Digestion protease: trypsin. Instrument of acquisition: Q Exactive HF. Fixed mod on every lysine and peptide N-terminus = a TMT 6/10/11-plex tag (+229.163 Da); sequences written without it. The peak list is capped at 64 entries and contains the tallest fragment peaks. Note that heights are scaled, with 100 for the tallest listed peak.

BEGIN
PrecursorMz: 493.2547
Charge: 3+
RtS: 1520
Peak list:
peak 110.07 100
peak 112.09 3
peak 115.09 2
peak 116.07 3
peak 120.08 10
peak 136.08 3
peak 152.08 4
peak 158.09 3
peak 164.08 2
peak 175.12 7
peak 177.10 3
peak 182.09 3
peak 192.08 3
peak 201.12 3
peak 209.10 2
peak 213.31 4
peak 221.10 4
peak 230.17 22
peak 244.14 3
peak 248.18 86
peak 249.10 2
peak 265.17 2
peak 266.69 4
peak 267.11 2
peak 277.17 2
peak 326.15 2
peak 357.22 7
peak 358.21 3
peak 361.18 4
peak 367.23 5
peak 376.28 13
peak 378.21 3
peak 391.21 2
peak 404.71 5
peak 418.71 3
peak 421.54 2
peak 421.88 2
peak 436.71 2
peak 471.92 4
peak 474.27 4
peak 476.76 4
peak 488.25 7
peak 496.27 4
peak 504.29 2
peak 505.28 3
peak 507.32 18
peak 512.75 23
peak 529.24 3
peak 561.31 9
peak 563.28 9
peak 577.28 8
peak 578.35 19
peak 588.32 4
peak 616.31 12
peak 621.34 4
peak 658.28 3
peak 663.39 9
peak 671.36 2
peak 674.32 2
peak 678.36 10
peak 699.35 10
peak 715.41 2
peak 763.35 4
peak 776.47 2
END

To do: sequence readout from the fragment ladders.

The precursor has m/z 493.2547 and charge 3+, which gives a neutral mass of 1476.742 Da.

For the y series, read from the C-terminus and start from water plus a proton (19.018):
y1 376.28: +357.26 = K(+229.16)
y2 507.32: +131.04 = M
y3 578.35: +71.03 = A
y4 715.41: +137.06 = H
Gap between the last y ion and the whole peptide (MH+): 762.34 = an open gap

The b ladder begins at 1.007 (a proton) and is read from the N-terminus:
b2 488.25: +487.24 = maybe E + E, after taking off the terminal +229.16
b3 616.31: +128.06 = Q
b4 763.35: +147.04 = M(+15.99)

What the steps support is {487.24}QM[Oxidation]HAMK; they leave the rest open.

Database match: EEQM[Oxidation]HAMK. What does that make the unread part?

[TMT6plex]-EE weighs 487.248, for the gap of 487.24.
Calculated mass 1476.747 Da; observed 1476.742 Da.

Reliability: high
Fragment assignments: [(110.07, "imm H"), (230.17, "whole tag"), (578.35, "y3"), (507.32, "y2"), (376.28, "y1"), (616.31, "b3"), (699.35, "b4-64"), (488.25, "b2"), (471.92, "parent-64^3+"), (588.32, "a3"), (763.35, "b4"), (358.21, "y4^2+"), (715.41, "y4")]